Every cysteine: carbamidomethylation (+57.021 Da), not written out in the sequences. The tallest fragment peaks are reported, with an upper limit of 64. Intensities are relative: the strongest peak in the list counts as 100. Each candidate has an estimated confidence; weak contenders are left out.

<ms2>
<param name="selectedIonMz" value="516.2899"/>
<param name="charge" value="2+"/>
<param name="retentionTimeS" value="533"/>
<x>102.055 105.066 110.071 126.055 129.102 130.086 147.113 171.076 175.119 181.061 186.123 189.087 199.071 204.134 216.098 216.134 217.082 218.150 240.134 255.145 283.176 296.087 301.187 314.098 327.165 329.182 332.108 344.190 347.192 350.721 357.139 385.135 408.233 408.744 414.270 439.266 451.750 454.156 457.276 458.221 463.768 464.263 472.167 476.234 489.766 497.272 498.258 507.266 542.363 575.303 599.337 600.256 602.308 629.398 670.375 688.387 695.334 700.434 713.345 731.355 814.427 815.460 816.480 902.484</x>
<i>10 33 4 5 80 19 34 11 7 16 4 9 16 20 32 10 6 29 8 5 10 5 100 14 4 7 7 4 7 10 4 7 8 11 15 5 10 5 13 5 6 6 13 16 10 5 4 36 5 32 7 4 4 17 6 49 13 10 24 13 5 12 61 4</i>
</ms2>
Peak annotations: 129.102 (y1-H2O), 816.480 (y7), 688.387 (y6), 147.113 (y1), 575.303 (y5), 216.098 (b2), 218.150 (y2), 130.086 (y1-NH3), 199.071 (b2-NH3), 476.234 (y4), 457.276 (b4), 408.744 (y7^2+), 102.055 (immonium E), 347.192 (y3), 329.182 (y3-H2O), 463.768 (y8-H2O^2+), 464.263 (y8-NH3^2+), 670.375 (y6-H2O), 439.266 (b4-H2O), 814.427 (b7), 458.221 (y4-H2O), 327.165 (b3-NH3), 344.190 (b3)
Proposed sequence: SQKLVEEAK 99%
Monoisotopic mass: 1030.5659 Da
Backbone bonds with an ion: 7 of 8
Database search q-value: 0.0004
From protein: GrpE protein homolog 1, mitochondrial (GRPEL1, Q9HAV7)
Taxon: Homo sapiens
Observed mass: 1030.565 Da
Probably co-isolated: ESDASKIPGK (2+), giving 204.134 (y2), 217.082 (b2), 301.187 (y3), 332.108 (b3), 414.270 (y4), 542.363 (y5), 629.398 (y6), 700.434 (y7), 731.355 (b7), 815.460 (y8)

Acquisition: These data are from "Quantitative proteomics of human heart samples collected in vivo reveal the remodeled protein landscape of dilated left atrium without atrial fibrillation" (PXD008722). The specimen is from Homo sapiens. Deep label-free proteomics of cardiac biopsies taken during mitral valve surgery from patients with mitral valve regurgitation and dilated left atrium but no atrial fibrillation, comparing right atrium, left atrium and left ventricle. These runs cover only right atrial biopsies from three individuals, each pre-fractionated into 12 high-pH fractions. The sample was digested using trypsin. Peptides were fragmented with HCD and the spectra were recorded on Q Exactive.